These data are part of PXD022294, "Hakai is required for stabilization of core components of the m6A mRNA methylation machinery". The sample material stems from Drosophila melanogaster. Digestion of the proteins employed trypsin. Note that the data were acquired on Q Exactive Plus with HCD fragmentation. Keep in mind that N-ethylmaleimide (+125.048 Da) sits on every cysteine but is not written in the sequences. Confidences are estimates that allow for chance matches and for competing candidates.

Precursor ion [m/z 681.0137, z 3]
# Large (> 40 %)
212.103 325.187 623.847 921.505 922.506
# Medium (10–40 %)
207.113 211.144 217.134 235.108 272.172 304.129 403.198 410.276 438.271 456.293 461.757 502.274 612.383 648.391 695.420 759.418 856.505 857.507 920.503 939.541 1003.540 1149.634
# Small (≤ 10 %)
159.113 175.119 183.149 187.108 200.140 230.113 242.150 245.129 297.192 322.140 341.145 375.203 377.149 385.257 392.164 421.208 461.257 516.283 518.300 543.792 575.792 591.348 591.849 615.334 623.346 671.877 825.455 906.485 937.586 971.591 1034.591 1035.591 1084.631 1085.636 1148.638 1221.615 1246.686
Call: SFSVLQSAAM(ox)PFM(ox)GVALPR 0.99
PTMs: oxidation on M10 and oxidation on M13; Molecular formula: C91H145N23O26S2; Precursor mass error: +1.0 ppm; Explained intensity: 37%; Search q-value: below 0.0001; Protein match: Exportin-2 (Cse1, Q9XZU1); Neutral mass: 2040.019 Da; Stretches of unproven order: S1-F2, L5-A8, G14-V15
Ion assignments: 175.119: y1, 207.113: a2, 212.103: int SAA-H2O, 230.113: int SAA, 235.108: b2, 272.172: y2, 304.129: b3-H2O, 322.140: b3, 377.149: int SAAM(ox), 385.257: y3, 392.164: int M(ox)PF, 403.198: b4-H2O, 421.208: b4, 456.293: y4, 502.274: y9 2+, 516.283: b5-H2O, 543.792: y10-CH4SO 2+, 575.792: y10 2+, 612.383: y6, 695.420: y7-CH4SO, 759.418: y7, 906.485: y8, 939.541: y9-CH4SO, 1003.540: y9, 1221.615: y11